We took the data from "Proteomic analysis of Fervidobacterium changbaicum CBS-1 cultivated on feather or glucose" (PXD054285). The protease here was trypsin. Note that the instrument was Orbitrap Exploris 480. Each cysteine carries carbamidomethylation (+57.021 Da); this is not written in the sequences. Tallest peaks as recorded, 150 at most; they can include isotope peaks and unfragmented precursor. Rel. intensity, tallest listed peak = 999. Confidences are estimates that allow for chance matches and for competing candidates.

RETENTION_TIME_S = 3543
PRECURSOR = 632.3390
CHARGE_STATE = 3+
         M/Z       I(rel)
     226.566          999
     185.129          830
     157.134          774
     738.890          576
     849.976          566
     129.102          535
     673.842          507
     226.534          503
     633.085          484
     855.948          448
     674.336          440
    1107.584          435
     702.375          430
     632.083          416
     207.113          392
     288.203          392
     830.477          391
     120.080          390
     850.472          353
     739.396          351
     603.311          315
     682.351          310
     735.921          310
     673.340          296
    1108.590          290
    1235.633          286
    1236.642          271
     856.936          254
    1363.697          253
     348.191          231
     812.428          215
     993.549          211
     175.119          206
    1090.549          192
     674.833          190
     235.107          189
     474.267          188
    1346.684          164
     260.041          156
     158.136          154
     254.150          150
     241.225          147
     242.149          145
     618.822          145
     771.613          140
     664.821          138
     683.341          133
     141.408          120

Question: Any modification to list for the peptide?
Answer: No modifications to list.

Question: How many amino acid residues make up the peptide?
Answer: Number of residues: 16.

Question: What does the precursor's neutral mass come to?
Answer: The neutral mass is 1893.995 Da, from (m/z − 1.00728) × 3.

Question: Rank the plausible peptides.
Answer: IASFIQQNYKVEGELR 0.99

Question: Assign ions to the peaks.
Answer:
mz,ion
175.119,y1
288.203,y2
474.267,y4
603.311,y5
702.375,y6
830.477,y7
993.549,y8
1107.584,y9
1235.633,y10
1363.697,y11
682.351,y11 2+
738.890,y12 2+
812.428,y13 2+
855.948,y14 2+
185.129,b2
1090.549,y9-NH3
1346.684,y11-NH3
673.340,y11-H2O 2+
673.842,y11-NH3 2+
254.150,b3-H2O
157.134,a2
207.113,internal SF-CO
235.107,internal SF
242.149,internal IQ
348.191,internal SFI
120.080,imm F
158.136,a2 iso1
739.396,y12 2+ iso1
1108.590,y9 iso1
1236.642,y10 iso1

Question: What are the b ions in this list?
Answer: b2.

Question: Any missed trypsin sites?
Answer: After K10; 1 in total.

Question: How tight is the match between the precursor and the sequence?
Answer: The calculated value is m/z 632.3389, and the resulting error is +0.2 ppm.